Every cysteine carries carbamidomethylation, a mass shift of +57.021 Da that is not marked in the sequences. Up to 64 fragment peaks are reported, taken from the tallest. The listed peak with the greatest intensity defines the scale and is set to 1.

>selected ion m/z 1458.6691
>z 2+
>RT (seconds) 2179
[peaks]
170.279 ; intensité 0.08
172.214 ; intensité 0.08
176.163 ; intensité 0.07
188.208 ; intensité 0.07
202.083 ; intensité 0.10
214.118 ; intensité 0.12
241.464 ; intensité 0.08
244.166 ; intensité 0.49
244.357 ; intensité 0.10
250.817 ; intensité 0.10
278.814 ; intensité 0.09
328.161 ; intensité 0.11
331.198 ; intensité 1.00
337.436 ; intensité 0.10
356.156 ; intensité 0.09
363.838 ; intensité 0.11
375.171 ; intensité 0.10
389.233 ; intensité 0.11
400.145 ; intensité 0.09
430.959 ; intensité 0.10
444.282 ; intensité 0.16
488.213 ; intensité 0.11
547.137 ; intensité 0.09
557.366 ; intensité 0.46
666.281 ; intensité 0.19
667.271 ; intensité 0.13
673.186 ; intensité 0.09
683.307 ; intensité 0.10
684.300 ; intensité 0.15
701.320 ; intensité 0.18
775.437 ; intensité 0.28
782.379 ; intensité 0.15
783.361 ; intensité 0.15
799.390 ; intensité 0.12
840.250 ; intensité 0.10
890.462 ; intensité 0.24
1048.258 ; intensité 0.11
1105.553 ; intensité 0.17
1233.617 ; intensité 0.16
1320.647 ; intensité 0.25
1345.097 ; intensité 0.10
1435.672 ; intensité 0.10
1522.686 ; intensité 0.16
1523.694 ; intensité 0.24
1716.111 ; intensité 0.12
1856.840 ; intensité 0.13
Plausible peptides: {"NVNSGTGAVLM(+15.99)NGYSDSGASQDW(+31.99)LISPK": "good"}
Monoisotopic mass: 2915.3243 Da; Explained intensity: 67%; Bonds covered: 15 of 27; Protein: Endonuclease/exonuclease/phosphatase (Fjoh_0074, A5FNW0); Protein positions: 494-521; Protein's organism: Flavobacterium johnsoniae; Neutral mass: 2915.324 Da
Peak identities:
ion	m/z
int NS	202.083
b2	214.118
y2	244.166
b3	328.161
y3	331.198
int LM(+15.99)N	375.171
y4	444.282
y5	557.366
b8-H2O	683.307
b8-NH3	684.300
b8	701.320
y6	775.437
b9-H2O	782.379
b9-NH3	783.361
y7	890.462
y9	1105.553
y11	1233.617
y12	1320.647
y13	1435.672
y14	1522.686
y14 13C	1523.694
y17	1856.840

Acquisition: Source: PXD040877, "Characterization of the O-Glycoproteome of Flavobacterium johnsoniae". Sample: Flavobacterium johnsoniae UW101. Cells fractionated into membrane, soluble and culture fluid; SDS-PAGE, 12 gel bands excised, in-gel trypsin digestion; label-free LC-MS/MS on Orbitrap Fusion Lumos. Experimental condition: strain: UW101; extract: SDS-PAGE gel bands, trypsin digest. Enzymatic digestion was performed using trypsin. Measured on Orbitrap Fusion Lumos.